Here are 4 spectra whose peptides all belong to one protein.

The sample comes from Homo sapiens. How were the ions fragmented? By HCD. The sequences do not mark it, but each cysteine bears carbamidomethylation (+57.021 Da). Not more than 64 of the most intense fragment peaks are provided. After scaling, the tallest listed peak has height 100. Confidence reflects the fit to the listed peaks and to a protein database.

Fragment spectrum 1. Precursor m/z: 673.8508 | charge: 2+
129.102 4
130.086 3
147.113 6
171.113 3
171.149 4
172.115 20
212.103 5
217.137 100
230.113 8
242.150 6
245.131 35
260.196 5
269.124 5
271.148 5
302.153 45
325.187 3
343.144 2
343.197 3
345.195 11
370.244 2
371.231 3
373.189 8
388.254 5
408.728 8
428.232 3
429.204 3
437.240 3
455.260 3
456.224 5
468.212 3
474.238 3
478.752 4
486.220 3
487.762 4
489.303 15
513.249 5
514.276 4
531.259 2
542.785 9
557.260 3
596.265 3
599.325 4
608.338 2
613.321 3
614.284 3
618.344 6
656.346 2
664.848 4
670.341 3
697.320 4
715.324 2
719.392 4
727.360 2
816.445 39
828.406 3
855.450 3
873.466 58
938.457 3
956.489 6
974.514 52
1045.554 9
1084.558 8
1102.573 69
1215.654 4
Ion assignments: {"a2": 217.137, "y11": 1102.573, "y8": 873.466, "y9": 974.514, "b3": 302.153, "y7": 816.445, "b2": 245.131, "y4": 489.303, "a4": 345.195, "y11-H2O++": 542.785, "y10": 1045.554, "y7++": 408.728, "internal-TQ": 230.113, "y11-H2O": 1084.558, "b4": 373.189, "y5": 618.344, "y1": 147.113, "internal-QI": 242.150, "y2": 260.196, "b6-H2O": 513.249, "internal-TQ-H2O": 212.103, "y3": 388.254, "b5-H2O": 456.224, "y9++": 487.762, "y1-H2O": 129.102, "y9-H2O++": 478.752, "y12-H2O++": 599.325, "y12": 1215.654, "y10-H2O++": 514.276, "p-H2O++": 664.848, "y6": 719.392, "internal-LG": 171.113, "b5": 474.238, "y1-NH3": 130.086, "y8++": 437.240, "internal-TQI": 343.197, "internal-PTETQ": 557.260, "internal-TQI-H2O": 325.187, "y8-H2O": 855.450, "internal-PTETQI": 670.341, "y8-H2O++": 428.232, "y3-NH3": 371.231, "y3-H2O": 370.244, "b6": 531.259, "y12++": 608.338}
What it could be:
1. MLGATGPTETQIK - 99%

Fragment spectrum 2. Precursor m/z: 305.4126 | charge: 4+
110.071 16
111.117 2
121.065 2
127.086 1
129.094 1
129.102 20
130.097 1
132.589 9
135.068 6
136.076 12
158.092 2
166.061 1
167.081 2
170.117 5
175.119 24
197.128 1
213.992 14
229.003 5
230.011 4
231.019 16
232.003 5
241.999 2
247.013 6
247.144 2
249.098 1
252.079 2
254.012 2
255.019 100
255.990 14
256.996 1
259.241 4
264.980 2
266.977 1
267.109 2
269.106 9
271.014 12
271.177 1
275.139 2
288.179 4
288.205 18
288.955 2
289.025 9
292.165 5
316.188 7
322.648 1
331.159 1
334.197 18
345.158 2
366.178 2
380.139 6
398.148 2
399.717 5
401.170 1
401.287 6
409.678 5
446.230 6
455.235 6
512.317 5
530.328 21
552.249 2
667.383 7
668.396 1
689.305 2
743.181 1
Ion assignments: {"y1": 175.119, "y4": 530.328, "y5++": 334.197, "y2": 288.205, "Imm-H": 110.071, "Imm-Y": 136.076, "y5": 667.383, "y7-H2O++": 455.235, "y3": 401.287, "internal-EMH-H2O": 380.139, "b2": 292.165, "y6++": 399.717, "y4-H2O": 512.317, "b6++": 409.678, "b5": 689.305, "internal-EMH": 398.148, "b2-NH3": 275.139, "y1-NH3": 158.092, "b4": 552.249, "b5++": 345.158, "b6-NH3++": 401.170, "y2-NH3": 271.177}
What it could be:
1. KYEMHELLR - 99%

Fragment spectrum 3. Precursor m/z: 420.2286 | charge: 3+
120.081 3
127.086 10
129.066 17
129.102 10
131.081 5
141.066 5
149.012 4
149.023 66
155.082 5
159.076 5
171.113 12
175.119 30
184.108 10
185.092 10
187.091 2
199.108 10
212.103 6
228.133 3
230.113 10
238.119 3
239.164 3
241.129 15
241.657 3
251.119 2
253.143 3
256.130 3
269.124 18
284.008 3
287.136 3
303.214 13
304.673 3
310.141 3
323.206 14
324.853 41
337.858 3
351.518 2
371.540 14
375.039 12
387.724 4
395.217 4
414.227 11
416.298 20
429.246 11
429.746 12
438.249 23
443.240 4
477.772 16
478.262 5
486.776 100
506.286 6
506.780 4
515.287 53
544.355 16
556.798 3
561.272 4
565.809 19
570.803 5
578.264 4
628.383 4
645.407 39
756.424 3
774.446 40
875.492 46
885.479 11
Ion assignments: {"y8++": 486.776, "y9++": 515.287, "y7": 875.492, "y6": 774.446, "y5": 645.407, "y1": 175.119, "y7++": 438.249, "y3": 416.298, "y10++": 565.809, "b4-H2O": 269.124, "b2": 129.066, "y4": 544.355, "y8-H2O++": 477.772, "y5++": 323.206, "y2": 303.214, "y7-H2O++ isotope": 429.746, "internal-PT-CO": 171.113, "y7-H2O++": 429.246, "p-H2O+++": 414.227, "internal-GP-CO": 127.086, "internal-PT": 199.108, "b3": 230.113, "b3-H2O": 212.103, "y9-H2O++": 506.286, "internal-TG-CO": 131.081, "internal-TG": 159.076, "internal-TG-H2O": 141.066, "internal-GP": 155.082, "y8-NH3++": 478.262, "y6++": 387.724, "y5-NH3": 628.383, "internal-TGP": 256.130, "internal-TGP-H2O": 238.119, "b4": 287.136}
What it could be:
1. GATGPTETQIKR - 99%

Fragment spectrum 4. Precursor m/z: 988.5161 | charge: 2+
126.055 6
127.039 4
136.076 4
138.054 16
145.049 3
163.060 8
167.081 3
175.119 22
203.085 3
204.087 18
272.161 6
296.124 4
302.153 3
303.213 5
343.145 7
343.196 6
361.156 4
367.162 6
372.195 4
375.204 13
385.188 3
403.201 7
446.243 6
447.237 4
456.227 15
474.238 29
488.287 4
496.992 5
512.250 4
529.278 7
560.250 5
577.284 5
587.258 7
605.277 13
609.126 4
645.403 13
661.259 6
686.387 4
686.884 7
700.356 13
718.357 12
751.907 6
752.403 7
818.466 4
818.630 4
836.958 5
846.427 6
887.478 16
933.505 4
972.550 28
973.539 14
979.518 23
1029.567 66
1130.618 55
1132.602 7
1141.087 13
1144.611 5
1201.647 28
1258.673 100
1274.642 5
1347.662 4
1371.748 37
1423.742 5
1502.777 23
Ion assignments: {"y12": 1258.673, "y9": 1029.567, "y10": 1130.618, "y13": 1371.748, "b5": 474.238, "y8": 972.550, "y11": 1201.647, "y14": 1502.777, "p-H2O++": 979.518, "y1": 175.119, "y17++": 887.478, "b5-H2O": 456.227, "b6": 605.277, "y5": 645.403, "b7-H2O": 700.356, "b7": 718.357, "y14++ isotope": 752.403, "b4-H2O": 343.145, "internal-MTGL": 403.201, "b6-H2O": 587.258, "y13++ isotope": 686.884, "internal-TGL": 272.161, "internal-TQI": 343.196, "a5": 446.243, "b9": 846.427, "y14++": 751.907, "y2": 303.213, "a6": 577.284, "y16++": 836.958, "y13++": 686.387, "b4": 361.156, "b2": 203.085, "internal-GLM": 302.153}
What it could be:
1. AMTGLMLGATGPTETQIKR - 99%

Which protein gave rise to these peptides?
Protein Z-dependent protease inhibitor (SERPINA10, Q9UK55).

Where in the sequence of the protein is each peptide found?
AMTGLMLGATGPTETQIKR (108-126), MLGATGPTETQIK (113-125), GATGPTETQIKR (115-126), KYEMHELLR (345-353).

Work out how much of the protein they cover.
28 of its 444 residues (6%).